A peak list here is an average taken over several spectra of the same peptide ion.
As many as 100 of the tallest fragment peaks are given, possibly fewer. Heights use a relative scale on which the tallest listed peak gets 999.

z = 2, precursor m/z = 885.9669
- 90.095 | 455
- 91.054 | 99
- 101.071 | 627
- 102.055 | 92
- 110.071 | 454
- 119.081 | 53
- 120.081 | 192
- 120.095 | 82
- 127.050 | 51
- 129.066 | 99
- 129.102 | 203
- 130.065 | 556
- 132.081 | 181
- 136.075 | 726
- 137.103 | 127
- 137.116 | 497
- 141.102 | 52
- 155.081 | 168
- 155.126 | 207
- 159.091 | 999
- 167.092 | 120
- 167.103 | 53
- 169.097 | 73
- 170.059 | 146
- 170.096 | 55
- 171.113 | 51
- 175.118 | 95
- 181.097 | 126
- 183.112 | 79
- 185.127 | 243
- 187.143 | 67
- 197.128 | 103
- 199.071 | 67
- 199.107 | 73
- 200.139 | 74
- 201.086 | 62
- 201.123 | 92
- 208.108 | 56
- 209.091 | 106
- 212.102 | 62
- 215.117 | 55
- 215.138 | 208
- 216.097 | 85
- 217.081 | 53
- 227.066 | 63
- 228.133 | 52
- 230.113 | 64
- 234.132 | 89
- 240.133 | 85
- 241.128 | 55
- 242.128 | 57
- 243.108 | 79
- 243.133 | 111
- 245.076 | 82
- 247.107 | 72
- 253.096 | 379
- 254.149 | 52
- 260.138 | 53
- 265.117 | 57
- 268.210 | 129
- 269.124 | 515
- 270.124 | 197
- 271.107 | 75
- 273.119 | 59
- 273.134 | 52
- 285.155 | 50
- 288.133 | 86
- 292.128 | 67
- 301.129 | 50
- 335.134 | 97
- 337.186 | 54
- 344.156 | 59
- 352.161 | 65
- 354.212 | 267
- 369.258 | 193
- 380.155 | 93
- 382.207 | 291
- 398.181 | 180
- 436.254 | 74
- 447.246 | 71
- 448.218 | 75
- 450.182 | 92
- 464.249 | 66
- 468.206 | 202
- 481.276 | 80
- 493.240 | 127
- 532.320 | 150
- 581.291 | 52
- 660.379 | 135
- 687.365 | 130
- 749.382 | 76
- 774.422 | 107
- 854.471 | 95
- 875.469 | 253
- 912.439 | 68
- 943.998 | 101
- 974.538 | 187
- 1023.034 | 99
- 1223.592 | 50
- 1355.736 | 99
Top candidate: WTQPGNIVTNGAYTLK[+8.0142] (confidence 0.99)
PTMs: a heavy SILAC label on K16
Molecular formula: C74[13C]6H123N19[15N]2O24
Calculated monoisotopic mass: 1769.9192 Da
Explained intensity: 42%
Backbone bonds with an ion: 10 of 15
Protein match: Periplasmic oligopeptide-binding protein OppA (oppA, P23843)
Organism: Escherichia coli
Order not shown by the fragments: W1-T2, P4-I7, G11-A12
Interpreted peaks: imm(Q) 101.071, imm(Y) 136.075, y1-H2O+ 137.116, y1+ 155.126, imm(W) 159.091, internal NGA 243.108, a2+ 260.138, y2+ 268.210, internal PGN 269.124, b2-H2O+ 270.124, internal TNG 273.119, internal GNI 285.155, b2+ 288.133, internal GAY 292.128, internal TNGA 344.156, y3+ 369.258, internal PGNI 382.207, b3-H2O+ 398.181, internal PGNIV 481.276, y4+ 532.320, y6+ 660.379, y7+ 774.422, y8+ 875.469, y9+ 974.538, y13+ 1355.736

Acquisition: Species sampled: Escherichia coli. Precursor fragmentation: HCD.